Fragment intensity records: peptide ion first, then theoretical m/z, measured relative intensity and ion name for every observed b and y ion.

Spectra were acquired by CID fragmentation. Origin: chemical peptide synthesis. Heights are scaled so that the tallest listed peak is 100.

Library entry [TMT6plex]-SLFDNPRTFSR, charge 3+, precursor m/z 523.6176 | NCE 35
175.119	4	y1
262.151	2	y2
317.202	2	b1
333.688	2	y5 2+
382.214	6	y6 2+
409.219	3	y3
430.286	23	b2
439.236	100	y7 2+
496.749	2	y8 2+
510.267	8	y4
530.293	2	b7 2+
570.283	1	y9 2+
577.355	4	b3
626.825	2	y10 2+
654.351	3	b9 2+
692.382	51	b4
697.867	12	b10 2+
806.425	4	b5

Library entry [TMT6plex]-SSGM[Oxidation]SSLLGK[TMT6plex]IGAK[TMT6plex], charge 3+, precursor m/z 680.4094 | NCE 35
504.334	100	y3
516.352	50	y6 2+
617.418	50	y4
711.905	50	b10 2+
768.447	50	b11 2+

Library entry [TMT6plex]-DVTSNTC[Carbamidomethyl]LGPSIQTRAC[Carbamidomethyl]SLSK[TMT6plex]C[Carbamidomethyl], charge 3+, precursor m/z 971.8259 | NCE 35
345.197	36	b1
444.266	22	b2
492.246	10	y6 2+
527.765	4	y7 2+
536.306	12	y2
545.313	20	b3
605.815	6	y8 2+
623.338	24	y3
632.345	12	b4
656.339	8	y9 2+
720.368	12	y10 2+
736.422	12	y4
746.388	24	b5
776.910	12	y11 2+
820.427	8	y12 2+
823.455	24	y5
847.436	20	b6
868.953	62	y13 2+
897.464	100	y14 2+
930.478	16	b15 2+
954.006	16	y15 2+
983.485	16	y6
1007.467	30	b7
1034.021	52	y16 2+
1046.012	8	b17 2+
1054.522	34	y7
1084.545	18	y17 2+
1089.528	8	b18 2+
1120.551	40	b8
1141.566	38	y18 2+
1146.070	10	b19 2+
1177.572	42	b9
1185.082	70	y19 2+
1189.586	16	b20 2+
1210.623	4	y8
1235.606	58	y20 2+
1274.625	4	b10
1285.140	96	y21 2+
1311.671	8	y9
1361.657	12	b11
1439.730	6	y10
1474.741	6	b12
1602.799	4	b13
1639.846	4	y12
1736.898	4	y13
1793.920	6	y14

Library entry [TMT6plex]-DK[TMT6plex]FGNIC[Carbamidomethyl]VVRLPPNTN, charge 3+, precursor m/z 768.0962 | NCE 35
345.197	15	b1
351.731	3	b2 2+
425.265	3	b3 2+
445.204	3	y4
453.776	5	b4 2+
505.293	2	y9 2+
510.798	38	b5 2+
542.257	29	y5
567.340	18	b6 2+
585.308	2	y10 2+
641.850	2	y11 2+
647.355	34	b7 2+
655.341	8	y6
696.889	21	b8 2+
698.872	3	y12 2+
702.455	11	b2
727.383	5	y13 2+
746.423	35	b9 2+
811.442	12	y7
824.474	77	b10 2+
849.523	4	b3
881.016	100	b11 2+
906.545	2	b4
910.510	11	y8
929.542	8	b12 2+
978.069	3	b13 2+
979.546	14	y15 2+
1009.579	9	y9
1020.588	12	b5
1035.090	29	b14 2+
1085.614	6	b15 2+
1133.672	4	b6
1169.609	11	y10
1282.694	2	y11

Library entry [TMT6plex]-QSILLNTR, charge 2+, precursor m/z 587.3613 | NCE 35
175.119	8	y1
276.167	6	y2
358.229	44	b1
390.210	8	y3
445.261	24	b2
503.294	17	y4
558.345	46	b3
616.378	27	y5
671.429	100	b4
729.462	22	y6
784.513	79	b5
816.494	95	y7
898.556	44	b6
999.604	22	b7

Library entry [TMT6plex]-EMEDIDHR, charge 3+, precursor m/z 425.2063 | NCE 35
156.593	15	y2 2+
175.119	12	y1
214.106	6	y3 2+
270.648	37	y4 2+
312.178	100	y2
328.162	20	y5 2+
359.213	13	b1
392.683	3	y6 2+
458.203	3	y7 2+
490.253	33	b2
540.289	15	y4
550.250	8	b7 2+
619.296	28	b3
655.316	17	y5
734.323	72	b4
784.358	2	y6
847.407	3	b5
962.434	7	b6

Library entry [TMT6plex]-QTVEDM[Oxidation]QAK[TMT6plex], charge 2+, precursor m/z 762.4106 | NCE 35
358.229	14	b1
376.276	14	y1
558.345	14	b3
687.387	29	b4
722.407	57	y4
802.414	100	b5
966.476	14	y6
1166.592	14	y8

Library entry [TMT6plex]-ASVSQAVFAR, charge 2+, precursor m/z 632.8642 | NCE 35
246.156	5	y2
301.207	31	b1
388.239	34	b2
389.714	4	y7 2+
393.224	15	y3
487.308	37	b3
492.293	9	y4
563.330	12	y5
574.340	15	b4
691.389	13	y6
702.398	30	b5
773.435	87	b6
778.421	57	y7
872.504	100	b7
877.489	30	y8
964.521	81	y9
1019.572	36	b8
1090.609	38	b9

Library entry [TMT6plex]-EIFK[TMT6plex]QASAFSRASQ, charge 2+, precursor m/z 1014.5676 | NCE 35
359.213	27	b1
461.247	4	y4
472.297	21	b2
526.760	2	y10 2+
548.279	9	y5
619.365	8	b3
631.879	10	b7 2+
667.398	20	b8 2+
695.347	12	y6
705.389	8	y11 2+
740.932	30	b9 2+
766.384	16	y7
778.923	16	y12 2+
784.448	16	b10 2+
835.465	78	y13 2+
853.416	33	y8
862.498	82	b11 2+
898.017	38	b12 2+
924.453	45	y9
941.533	100	b13 2+
976.623	40	b4
1052.512	30	y10
1104.682	22	b5
1175.719	26	b6
1262.751	15	b7
1333.788	13	b8
1409.770	20	y11
1480.856	16	b9
1556.838	23	y12
1567.888	8	b10
1669.922	12	y13
1795.027	1	b12

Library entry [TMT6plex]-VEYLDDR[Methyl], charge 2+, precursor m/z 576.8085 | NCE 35
189.135	13	y1
304.162	53	y2
329.239	3	b1
458.281	6	b2
621.345	3	b3
695.336	4	y5
734.429	4	b4
824.378	4	y6
849.456	100	b5
964.482	20	b6

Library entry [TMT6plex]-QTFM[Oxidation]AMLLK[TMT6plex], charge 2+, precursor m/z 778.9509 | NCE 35
358.229	54	b1
376.276	100	y1
459.276	24	b2
489.360	66	y2
549.816	3	y7 2+
600.340	2	y8 2+
602.444	44	y3
606.345	47	b3
733.484	48	y4
753.380	28	b4
804.521	51	y5
824.417	21	b5
951.557	26	y6
955.458	32	b6
1068.542	40	b7
1098.625	17	y7
1181.626	42	b8
1199.673	45	y8

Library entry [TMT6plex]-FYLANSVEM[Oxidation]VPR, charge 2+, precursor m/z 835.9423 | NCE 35
272.172	16	y2
371.240	10	y3
377.239	70	b1
518.276	31	y4
540.302	99	b2
647.318	18	y5
647.827	5	y11 2+
653.386	97	b3
724.423	79	b4
746.387	10	y6
838.466	13	b5
925.498	30	b6
947.461	51	y8
1018.499	71	y9
1024.567	30	b7
1131.583	38	y10
1153.609	100	b8
1294.646	69	y11
1300.645	20	b9
1399.713	34	b10
1496.766	2	b11

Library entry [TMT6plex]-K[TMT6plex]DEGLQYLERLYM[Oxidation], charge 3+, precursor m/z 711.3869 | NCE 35
351.731	100	b2 2+
416.252	25	b3 2+
444.763	12	b4 2+
501.305	38	b5 2+
565.335	75	b6 2+
566.279	50	y8 2+
598.302	12	y4
646.866	75	b7 2+
767.930	50	b9 2+
840.428	12	y6
845.980	12	b10 2+
902.522	25	b11 2+
984.054	25	b12 2+
1003.492	25	y7

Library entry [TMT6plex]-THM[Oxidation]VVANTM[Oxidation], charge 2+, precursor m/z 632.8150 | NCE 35
267.101	19	y2
357.694	6	b4 2+
381.144	11	y3
407.228	13	b5 2+
442.747	12	b6 2+
452.181	17	y4
467.710	2	y8 2+
468.277	8	b2
499.768	31	b7 2+
550.292	100	b8 2+
615.312	31	b3
650.318	3	y6
714.381	21	b4
797.353	2	y7
813.449	75	b5
884.486	48	b6
934.412	3	y8
998.529	32	b7
1099.577	7	b8